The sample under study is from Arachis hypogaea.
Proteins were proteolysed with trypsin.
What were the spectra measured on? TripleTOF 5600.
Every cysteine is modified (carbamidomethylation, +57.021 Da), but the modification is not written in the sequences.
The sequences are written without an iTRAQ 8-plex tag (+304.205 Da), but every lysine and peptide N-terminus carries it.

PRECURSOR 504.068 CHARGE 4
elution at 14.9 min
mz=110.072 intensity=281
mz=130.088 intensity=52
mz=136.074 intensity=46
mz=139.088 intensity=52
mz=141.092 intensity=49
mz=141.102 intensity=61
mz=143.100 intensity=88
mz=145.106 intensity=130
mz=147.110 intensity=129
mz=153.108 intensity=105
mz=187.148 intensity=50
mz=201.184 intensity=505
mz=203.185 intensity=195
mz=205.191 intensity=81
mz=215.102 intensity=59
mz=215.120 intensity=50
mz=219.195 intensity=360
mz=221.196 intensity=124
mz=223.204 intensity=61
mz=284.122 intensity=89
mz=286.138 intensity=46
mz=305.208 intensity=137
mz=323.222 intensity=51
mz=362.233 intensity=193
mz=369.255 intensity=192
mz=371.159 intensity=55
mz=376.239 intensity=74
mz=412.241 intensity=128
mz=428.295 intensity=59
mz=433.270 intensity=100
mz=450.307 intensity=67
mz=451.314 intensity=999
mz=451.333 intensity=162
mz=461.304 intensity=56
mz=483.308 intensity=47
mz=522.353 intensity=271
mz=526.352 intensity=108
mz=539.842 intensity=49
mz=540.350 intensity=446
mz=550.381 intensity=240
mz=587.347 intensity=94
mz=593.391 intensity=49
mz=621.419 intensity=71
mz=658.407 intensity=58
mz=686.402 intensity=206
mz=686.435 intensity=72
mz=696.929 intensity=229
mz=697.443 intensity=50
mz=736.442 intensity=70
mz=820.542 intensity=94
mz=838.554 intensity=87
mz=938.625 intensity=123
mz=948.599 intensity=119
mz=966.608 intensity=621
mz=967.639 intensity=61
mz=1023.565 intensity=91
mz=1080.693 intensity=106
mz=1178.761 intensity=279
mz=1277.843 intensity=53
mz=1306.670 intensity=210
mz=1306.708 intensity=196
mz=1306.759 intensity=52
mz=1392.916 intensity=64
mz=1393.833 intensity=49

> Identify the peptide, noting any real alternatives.
KTQLVVDAVK (prob. 0.99)

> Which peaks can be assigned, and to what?
286.138 int. VDA
305.208 tag ion
369.255 b1^2
451.314 y1
540.350 b4^2
550.381 y2
621.419 y3
696.929 b7^2
736.442 y4
820.542 b2-H2O
838.554 b2
938.625 a3
948.599 b3-H2O
966.608 b3
1178.761 b5

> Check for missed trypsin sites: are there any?
Uncut after K1; total 1.

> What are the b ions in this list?
b1, b2, b3, b4, b5 and b7.